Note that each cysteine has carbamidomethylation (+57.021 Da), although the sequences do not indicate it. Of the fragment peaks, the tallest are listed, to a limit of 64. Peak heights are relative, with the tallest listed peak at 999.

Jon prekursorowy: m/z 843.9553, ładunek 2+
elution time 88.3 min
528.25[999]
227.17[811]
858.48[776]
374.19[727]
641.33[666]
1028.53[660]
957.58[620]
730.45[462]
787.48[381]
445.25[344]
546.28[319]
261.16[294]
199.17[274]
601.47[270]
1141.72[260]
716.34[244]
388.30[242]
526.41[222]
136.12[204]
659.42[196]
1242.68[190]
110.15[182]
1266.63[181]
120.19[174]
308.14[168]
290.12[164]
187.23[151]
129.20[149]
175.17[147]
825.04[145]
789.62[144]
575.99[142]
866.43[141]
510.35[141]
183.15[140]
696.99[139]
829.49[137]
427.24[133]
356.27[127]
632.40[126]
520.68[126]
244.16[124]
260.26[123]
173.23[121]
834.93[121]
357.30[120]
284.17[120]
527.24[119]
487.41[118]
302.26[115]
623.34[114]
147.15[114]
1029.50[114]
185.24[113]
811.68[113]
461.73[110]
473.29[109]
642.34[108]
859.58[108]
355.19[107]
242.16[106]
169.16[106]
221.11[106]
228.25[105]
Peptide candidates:
1. [Delta:H(2)C(2)]-EAFATLAVAADNVGALK [good, 85%]
2. another sequence or form [speculative, 15%]
Mass error: -1.7 ppm
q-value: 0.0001
Neutral mass: 1685.896 Da
Fragment assignments:
m/z 120.19: imm. F
m/z 129.20: y1-H2O
m/z 147.15: y1
m/z 199.17: a2
m/z 227.17: b2
m/z 242.16: y2-H2O
m/z 260.26: y2
m/z 356.27: b3-H2O
m/z 374.19: b3
m/z 388.30: y4
m/z 427.24: b4-H2O
m/z 445.25: b4
m/z 487.41: y5
m/z 528.25: b5-H2O
m/z 546.28: b5
m/z 601.47: y6
m/z 641.33: b6-H2O
m/z 642.34: b6-H2O isotope
m/z 659.42: b6
m/z 716.34: y7
m/z 730.45: b7
m/z 787.48: y8
m/z 829.49: b8
m/z 834.93: precursor-H2O^2+
m/z 858.48: y9
m/z 859.58: y9 isotope
m/z 957.58: y10
m/z 1028.53: y11
m/z 1029.50: y11 isotope
m/z 1141.72: y12
m/z 1242.68: y13

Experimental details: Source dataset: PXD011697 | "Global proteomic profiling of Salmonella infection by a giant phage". Experimental condition: organism: Salmonella enterica serovar Typhimurium; material: cells; medium: M9CA medium with glucose. Enzyme: trypsin. The experiment used Orbitrap Fusion Lumos as its mass spectrometer. Low-resolution MS/MS; allow 0.5 m/z on fragment masses.